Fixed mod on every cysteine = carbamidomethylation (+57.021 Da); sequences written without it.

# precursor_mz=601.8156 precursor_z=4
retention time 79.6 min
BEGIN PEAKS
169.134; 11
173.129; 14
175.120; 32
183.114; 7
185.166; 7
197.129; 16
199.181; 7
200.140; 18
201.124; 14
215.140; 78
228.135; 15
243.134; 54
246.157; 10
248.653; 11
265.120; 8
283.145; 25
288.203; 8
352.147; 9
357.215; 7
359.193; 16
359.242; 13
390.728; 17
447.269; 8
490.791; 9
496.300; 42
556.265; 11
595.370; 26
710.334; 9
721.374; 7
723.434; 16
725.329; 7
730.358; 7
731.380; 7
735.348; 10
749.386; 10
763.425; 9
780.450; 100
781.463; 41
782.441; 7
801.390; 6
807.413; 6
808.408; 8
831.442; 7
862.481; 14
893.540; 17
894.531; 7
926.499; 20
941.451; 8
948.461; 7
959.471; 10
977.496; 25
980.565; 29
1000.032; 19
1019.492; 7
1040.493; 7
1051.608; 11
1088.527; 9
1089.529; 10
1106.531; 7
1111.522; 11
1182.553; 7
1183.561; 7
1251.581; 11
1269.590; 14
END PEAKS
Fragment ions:
y1	175.120
y2	246.157
y3	359.242
y4	496.300
y4²⁺	248.653
y5	595.370
y6	723.434
y7	780.450
y7²⁺	390.728
y8	893.540
y8²⁺	447.269
y9	980.565
y9²⁺	490.791
y10	1051.608
y17²⁺	926.499
y18²⁺	1000.032
y19³⁺	721.374
b2	243.134
y7-NH3	763.425
a2	215.140
int SI-CO	173.129
int SI-H2O	183.114
int QV-CO	200.140
int SI	201.124
int QV	228.135
Best hit: LEYFEERPFAAASIGQVHLAR
Certainty: 0.99
Chemical formula: C110H166N30O31 | Theoretical neutral mass: 2403.2335 Da | Precursor mass error: -0.1 ppm | Bond coverage: 13 of 20 | Species: Homo sapiens | Precursor neutral mass: 2403.233 Da | Order taken from the database: L1-E2, E5-A11

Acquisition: Organism: Homo sapiens. Conditions of this sample: time: 7 h; method: label-free. The enzyme used for digestion was trypsin. Fragmented by HCD.